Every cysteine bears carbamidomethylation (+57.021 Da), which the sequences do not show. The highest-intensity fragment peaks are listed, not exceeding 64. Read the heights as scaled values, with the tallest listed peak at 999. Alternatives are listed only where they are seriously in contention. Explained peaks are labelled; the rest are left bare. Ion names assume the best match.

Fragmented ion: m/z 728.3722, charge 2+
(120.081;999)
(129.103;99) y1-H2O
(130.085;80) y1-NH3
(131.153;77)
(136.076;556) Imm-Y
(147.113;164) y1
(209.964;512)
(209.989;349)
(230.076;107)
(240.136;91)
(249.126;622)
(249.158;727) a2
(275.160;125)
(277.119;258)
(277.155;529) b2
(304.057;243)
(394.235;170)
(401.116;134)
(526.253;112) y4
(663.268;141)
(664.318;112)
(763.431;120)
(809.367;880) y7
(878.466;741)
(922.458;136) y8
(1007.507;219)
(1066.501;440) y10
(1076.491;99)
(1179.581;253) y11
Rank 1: IYIGSLPGEYTDK (99%)
Theoretical neutral mass: 1454.7293 Da
Intensity explained: 44%
Backbone bonds with an ion: 6 of 12
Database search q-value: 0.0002
Organism: Toxoplasma gondii

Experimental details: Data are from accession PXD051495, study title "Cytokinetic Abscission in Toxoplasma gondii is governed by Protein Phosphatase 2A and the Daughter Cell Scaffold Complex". Taxon: Toxoplasma gondii. Protease used: trypsin. Run on Q Exactive HF.